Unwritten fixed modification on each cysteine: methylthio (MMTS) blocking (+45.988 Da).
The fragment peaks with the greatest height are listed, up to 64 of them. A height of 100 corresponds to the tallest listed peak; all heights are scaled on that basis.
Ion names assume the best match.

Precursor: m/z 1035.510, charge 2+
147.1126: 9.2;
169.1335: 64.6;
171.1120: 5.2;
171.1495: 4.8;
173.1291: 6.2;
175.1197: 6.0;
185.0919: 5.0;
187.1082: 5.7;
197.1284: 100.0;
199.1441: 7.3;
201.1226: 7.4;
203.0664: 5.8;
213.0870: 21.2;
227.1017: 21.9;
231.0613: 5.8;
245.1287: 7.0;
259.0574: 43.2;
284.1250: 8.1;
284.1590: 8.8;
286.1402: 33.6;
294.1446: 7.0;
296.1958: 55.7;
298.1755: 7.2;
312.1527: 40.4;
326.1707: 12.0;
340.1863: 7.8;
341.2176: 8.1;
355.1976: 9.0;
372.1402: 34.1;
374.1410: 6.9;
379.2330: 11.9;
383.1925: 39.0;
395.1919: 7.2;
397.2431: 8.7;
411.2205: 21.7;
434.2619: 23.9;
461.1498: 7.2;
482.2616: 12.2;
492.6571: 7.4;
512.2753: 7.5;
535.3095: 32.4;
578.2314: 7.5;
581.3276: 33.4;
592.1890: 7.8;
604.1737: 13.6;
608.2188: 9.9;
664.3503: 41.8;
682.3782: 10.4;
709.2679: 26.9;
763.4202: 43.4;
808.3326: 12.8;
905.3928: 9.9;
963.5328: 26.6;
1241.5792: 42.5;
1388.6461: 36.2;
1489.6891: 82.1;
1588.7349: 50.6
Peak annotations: 197.1284 [int PV]; 1489.6891 [y13]; 169.1335 [int PV-CO]; 296.1958 [int PVV]; 763.4202 [y7]; 1241.5792 [y11]; 664.3503 [y6]; 312.1527 [int DPV]; 383.1925 [b4]; 1388.6461 [y12]; 286.1402 [b3]; 581.3276 [b6]; 535.3095 [y5]; 963.5328 [y9]; 434.2619 [y4]; 411.2205 [int DPVV]; 213.0870 [int DP]; 482.2616 [b5]; 682.3782 [b7]; 147.1126 [y1]; 355.1976 [a4]; 397.2431 [int PVVT]; 284.1250 [int ADP]; 201.1226 [int VT]; 199.1441 [int VV]; 173.1291 [int VT-CO]; 171.1120 [b2]; 185.0919 [int DP-CO]; 171.1495 [int VV-CO]
Top candidate: VADPVVTFCETVVETSSLK
How sure: almost certain
Modified residues: only the fixed ones
Monoisotopic mass: 2069.0061 Da
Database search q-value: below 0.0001
Species: Homo sapiens
Precursor neutral mass: 2069.005 Da
Residues the ladder does not order: V1-A2, C9-E10, T11-V12, S16-L18

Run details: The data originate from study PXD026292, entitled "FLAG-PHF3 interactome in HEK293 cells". Biological source: Homo sapiens. Recorded for this sample: strain: HEK293T; material: cells (anti-FLAG immunoprecipitate); time: 48 h after transfection; extract: glycine eluate, trypsin digest. The peptides result from digestion with trypsin. Tandem mass spectra were obtained on Q Exactive by means of HCD fragmentation.